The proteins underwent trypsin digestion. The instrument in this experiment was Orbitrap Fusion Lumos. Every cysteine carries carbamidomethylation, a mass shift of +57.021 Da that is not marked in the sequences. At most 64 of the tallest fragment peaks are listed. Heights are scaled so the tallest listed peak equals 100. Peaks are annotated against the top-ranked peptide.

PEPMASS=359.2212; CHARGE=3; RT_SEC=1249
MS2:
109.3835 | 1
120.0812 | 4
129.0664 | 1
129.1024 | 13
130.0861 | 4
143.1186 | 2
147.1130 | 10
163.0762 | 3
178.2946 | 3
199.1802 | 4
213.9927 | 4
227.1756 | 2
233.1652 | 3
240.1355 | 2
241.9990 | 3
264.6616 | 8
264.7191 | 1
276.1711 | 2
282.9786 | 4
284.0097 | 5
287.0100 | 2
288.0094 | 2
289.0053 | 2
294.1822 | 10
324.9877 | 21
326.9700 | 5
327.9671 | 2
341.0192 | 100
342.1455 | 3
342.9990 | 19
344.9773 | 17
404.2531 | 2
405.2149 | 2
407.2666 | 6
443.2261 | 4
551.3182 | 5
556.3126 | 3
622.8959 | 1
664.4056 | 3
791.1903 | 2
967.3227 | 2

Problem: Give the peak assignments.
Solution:
ion	m/z
y1	147.1130
y2	294.1822
y3	407.2666
b2	129.0664
b5	443.2261
b6	556.3126
y1-H2O	129.1024
y1-NH3	130.0861
y2-H2O	276.1711
b3-NH3	240.1355
imm(F)	120.0812

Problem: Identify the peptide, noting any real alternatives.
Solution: GAKEGIILFK
Conf.: confident

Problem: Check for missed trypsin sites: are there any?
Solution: missed=1; after K3.

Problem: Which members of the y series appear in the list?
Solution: y1, y2 and y3.

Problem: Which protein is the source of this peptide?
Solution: Lupus La protein (SSB, P05455), residues 267 to 276.

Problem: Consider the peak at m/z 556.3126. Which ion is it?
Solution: The peak at m/z 556.3126 comes from b6, that is, the first 6 residues (GAKEGI), charge 1+.